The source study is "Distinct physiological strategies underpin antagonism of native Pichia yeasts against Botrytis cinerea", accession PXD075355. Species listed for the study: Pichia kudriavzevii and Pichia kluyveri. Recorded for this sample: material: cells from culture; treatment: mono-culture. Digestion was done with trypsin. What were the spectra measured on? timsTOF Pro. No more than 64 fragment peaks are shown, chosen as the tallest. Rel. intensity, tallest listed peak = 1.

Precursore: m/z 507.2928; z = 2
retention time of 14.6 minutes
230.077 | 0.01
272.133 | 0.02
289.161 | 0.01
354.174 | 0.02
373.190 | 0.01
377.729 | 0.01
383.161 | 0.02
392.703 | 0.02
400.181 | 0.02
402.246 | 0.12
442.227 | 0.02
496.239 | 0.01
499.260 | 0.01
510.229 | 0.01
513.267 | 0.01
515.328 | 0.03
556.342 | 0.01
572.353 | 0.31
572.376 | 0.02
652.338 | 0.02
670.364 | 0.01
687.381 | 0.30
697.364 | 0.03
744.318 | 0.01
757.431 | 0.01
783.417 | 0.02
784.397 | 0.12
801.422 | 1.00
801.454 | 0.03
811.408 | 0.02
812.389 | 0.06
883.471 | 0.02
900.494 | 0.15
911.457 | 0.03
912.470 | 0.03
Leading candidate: LVNDGIINR
Estimated confidence: almost certain, 99%
Calculated monoisotopic mass: 1012.5665 Da | Intensity explained: 86% | Backbone bonds with an ion: 7 of 8 | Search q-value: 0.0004
Annotated peaks: 801.422 -> y(7) | 572.353 -> y(5) | 687.381 -> y(6) | 900.494 -> y(8) | 402.246 -> y(3) | 784.397 -> y(7)-NH3 | 515.328 -> y(4) | 392.703 -> y(7)-NH3²⁺ | 783.417 -> y(7)-H2O | 883.471 -> y(8)-NH3 | 272.133 -> y(2)-NH3 | 442.227 -> b(4) | 400.181 -> NDGI internal | 289.161 -> y(2) | 499.260 -> b(5) | 230.077 -> ND internal | 670.364 -> y(6)-NH3